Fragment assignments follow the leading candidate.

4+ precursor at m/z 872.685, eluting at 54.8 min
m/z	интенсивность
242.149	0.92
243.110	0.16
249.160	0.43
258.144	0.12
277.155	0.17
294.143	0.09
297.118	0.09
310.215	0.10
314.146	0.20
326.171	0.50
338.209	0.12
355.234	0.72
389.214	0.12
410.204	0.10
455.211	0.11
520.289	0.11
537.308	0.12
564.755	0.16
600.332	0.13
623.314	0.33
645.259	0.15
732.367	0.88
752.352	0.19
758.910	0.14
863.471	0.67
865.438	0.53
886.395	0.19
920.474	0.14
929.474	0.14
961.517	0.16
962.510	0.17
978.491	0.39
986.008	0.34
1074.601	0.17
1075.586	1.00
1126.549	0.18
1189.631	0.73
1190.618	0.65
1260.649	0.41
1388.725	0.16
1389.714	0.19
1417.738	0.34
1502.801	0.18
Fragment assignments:
* 242.149 = int. GLA
* 732.367 = y6
* 1189.631 = y10
* 326.171 = int. PEV
* 249.160 = a2
* 986.008 = y17++
* 1417.738 = y12
* 314.146 = int. ANQ
* 277.155 = b2
* 1074.601 = y9
* 961.517 = y8
* 645.259 = int. PEVM(+15.99)GD
* 758.910 = y13++
* 920.474 = y16-NH3++
* 520.289 = y4
Best match: YLPEVM(+15.99)GDGLANQINNPEVEVDITKPDMTIR (confidence 0.90)
Chemical formula: C150H243N39O52S2
Calculated mass: 3486.7011 Da
Backbone bonds with an ion: 9 of 30
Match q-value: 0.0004
Protein: Glypican-1 (Gpc1, Q9QZF2)
Protein's organism: Mus musculus
Precursor neutral mass: 3486.711 Da
Residues whose order the peaks leave open: Y1-L2, P3-I14, N15-E18, E20-V21, T24-K25, P26-D27, M28-R31

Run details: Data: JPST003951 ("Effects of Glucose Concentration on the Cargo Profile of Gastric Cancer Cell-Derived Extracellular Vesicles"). The sample derives from Mus musculus. Sample conditions: strain: GAN-KP gastric cancer cells; material: extracellular vesicles from conditioned medium. The enzyme used for digestion was trypsin. Mass spectrometer: Q Exactive.